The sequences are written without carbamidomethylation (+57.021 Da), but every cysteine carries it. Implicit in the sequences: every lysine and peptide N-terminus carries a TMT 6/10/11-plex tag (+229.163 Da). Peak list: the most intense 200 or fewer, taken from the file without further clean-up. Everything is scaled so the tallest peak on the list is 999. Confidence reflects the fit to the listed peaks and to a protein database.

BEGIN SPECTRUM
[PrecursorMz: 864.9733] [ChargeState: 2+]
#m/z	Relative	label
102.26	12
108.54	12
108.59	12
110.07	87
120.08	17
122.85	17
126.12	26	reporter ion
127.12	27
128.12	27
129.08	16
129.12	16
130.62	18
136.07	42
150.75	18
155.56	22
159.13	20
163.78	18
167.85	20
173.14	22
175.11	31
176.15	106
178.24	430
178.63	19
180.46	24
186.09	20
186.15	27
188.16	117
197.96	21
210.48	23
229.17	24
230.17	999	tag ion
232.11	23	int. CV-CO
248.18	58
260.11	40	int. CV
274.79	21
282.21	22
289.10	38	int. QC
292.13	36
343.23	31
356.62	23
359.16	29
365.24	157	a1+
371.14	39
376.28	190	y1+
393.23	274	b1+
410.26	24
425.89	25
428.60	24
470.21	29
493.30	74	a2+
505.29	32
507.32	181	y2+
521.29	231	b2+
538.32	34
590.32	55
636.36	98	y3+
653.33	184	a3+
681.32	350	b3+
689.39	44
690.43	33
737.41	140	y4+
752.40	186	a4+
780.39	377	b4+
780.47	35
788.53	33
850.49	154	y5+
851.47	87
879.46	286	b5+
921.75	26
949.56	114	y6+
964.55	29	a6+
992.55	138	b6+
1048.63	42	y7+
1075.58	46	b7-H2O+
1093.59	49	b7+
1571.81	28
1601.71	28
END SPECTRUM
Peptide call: YQCVVLTEMK
Certainty: very strong
Elemental formula: C71[13C]8H131N15[15N]2O21S2
Calculated monoisotopic mass: 1727.9356 Da
Mass error: -2.1 ppm
Bond coverage: 9 of 9
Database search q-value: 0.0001
From protein: Ubiquitin-like modifier-activating enzyme 6 (UBA6, A0AVT1)
Taxon: Homo sapiens
Order not fixed by the main ion series: none

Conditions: Source species: Homo sapiens. Experimental condition: material: secretome (cell culture supernatant). enzyme=trypsin. Mass spectrometer used: Q Exactive.